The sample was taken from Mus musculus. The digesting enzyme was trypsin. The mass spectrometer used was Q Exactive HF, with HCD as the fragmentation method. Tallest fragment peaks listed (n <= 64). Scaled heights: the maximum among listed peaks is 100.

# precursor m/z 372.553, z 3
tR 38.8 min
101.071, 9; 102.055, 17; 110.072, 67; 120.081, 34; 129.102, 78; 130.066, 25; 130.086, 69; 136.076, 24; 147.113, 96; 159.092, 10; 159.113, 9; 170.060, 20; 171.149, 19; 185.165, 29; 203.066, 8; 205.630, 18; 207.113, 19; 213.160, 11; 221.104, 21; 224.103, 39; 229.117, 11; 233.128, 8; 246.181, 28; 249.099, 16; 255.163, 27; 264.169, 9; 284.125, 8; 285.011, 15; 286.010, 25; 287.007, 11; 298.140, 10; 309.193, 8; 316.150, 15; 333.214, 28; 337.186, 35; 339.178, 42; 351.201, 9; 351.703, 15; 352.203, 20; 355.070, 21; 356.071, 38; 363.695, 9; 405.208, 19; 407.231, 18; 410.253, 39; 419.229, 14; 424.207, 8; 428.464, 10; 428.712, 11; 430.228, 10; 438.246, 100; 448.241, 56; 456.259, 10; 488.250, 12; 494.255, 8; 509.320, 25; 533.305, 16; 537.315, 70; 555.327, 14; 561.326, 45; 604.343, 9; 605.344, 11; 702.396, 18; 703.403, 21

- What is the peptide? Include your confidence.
  EARVVLDSVK - confident

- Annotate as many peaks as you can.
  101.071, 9 [?]; 102.055, 17 [a1+]; 110.072, 67 [?]; 120.081, 34 [?]; 129.102, 78 [y1-H2O+]; 130.066, 25 [?]; 130.086, 69 [y1-NH3+]; 136.076, 24 [?]; 147.113, 96 [y1+]; 159.092, 10 [?]; 159.113, 9 [?]; 170.060, 20 [?]; 171.149, 19 [?]; 185.165, 29 [?]; 203.066, 8 [?]; 205.630, 18 [?]; 207.113, 19 [?]; 213.160, 11 [?]; 221.104, 21 [?]; 224.103, 39 [?]; 229.117, 11 [?]; 233.128, 8 [?]; 246.181, 28 [y2+]; 249.099, 16 [?]; 255.163, 27 [?]; 264.169, 9 [?]; 284.125, 8 [?]; 285.011, 15 [?]; 286.010, 25 [?]; 287.007, 11 [?]; 298.140, 10 [LDS-H2O internal]; 309.193, 8 [?]; 316.150, 15 [LDS internal]; 333.214, 28 [y3+]; 337.186, 35 [?]; 339.178, 42 [b3-H2O+]; 351.201, 9 [?]; 351.703, 15 [?]; 352.203, 20 [?]; 355.070, 21 [?]; 356.071, 38 [?]; 363.695, 9 [?]; 405.208, 19 [?]; 407.231, 18 [?]; 410.253, 39 [?]; 419.229, 14 [?]; 424.207, 8 [?]; 428.464, 10 [?]; 428.712, 11 [?]; 430.228, 10 [y4-H2O+]; 438.246, 100 [b4-H2O+]; 448.241, 56 [y4+]; 456.259, 10 [b4+]; 488.250, 12 [?]; 494.255, 8 [?]; 509.320, 25 [?]; 533.305, 16 [?]; 537.315, 70 [b5-H2O+]; 555.327, 14 [b5+]; 561.326, 45 [y5+]; 604.343, 9 [?]; 605.344, 11 [?]; 702.396, 18 [?]; 703.403, 21 [?]

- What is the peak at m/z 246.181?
  The signal at m/z 246.181 is annotated y2+: the last 2 residues (VK), charge 1+.

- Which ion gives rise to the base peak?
  m/z 438.246 is assigned as b4-H2O+, that is, the first 4 residues (EARV), charge 1+ after loss of water.

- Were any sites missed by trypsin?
  The number of missed sites is 1: after R3.

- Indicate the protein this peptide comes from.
  Tubulin-specific chaperone A (Tbca, P48428), residues 96 to 105.